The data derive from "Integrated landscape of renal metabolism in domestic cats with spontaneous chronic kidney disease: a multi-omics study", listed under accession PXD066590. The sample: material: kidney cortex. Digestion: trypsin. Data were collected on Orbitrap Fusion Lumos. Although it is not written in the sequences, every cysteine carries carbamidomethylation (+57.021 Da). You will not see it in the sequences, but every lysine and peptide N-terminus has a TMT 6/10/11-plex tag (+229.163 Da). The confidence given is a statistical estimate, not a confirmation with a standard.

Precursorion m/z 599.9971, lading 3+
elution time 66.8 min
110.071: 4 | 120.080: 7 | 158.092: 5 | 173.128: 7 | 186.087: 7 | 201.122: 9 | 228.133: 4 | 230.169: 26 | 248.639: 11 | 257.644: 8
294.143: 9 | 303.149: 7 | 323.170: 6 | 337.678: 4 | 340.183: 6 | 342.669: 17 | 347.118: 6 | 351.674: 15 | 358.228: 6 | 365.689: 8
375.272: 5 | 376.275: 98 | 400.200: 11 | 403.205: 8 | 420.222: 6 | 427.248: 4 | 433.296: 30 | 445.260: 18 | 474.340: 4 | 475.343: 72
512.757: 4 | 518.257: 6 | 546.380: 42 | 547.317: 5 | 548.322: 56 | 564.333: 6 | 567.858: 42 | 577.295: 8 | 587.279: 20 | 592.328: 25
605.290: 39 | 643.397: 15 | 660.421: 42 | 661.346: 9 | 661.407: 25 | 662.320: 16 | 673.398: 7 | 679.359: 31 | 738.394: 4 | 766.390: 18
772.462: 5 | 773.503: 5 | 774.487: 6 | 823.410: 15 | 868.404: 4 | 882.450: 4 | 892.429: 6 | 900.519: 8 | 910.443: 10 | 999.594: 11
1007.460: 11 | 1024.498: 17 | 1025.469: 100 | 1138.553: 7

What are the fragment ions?
y1 = 376.275, y2 = 475.343, y3 = 546.380, y4 = 660.421, y5 = 773.503, b2 = 445.260, b3 = 592.328, b4 = 679.359, b5 = 766.390, b6 = 823.410, b7 = 910.443, b8 = 1025.469, b9 = 1138.553, y4-NH3 = 643.397, b2-H2O = 427.248, b4-H2O = 661.346, b7-H2O = 892.429, b8-H2O = 1007.460, a3 = 564.333, a5 = 738.394, a7 = 882.450, internal-NA-CO = 158.092, internal-NA = 186.087, internal-LN = 228.133, internal-SGSD = 347.118, immonium F = 120.080, cleaved tag = 230.169

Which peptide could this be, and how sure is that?
NTFSSGSDLNAVK (very high, 99%)

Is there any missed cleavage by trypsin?
No.

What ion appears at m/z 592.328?
The ion at m/z 592.328 is b3, corresponding to the first 3 residues (NTF), charge 1+.

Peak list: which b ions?
b2, b3, b4, b5, b6, b7, b8 and b9.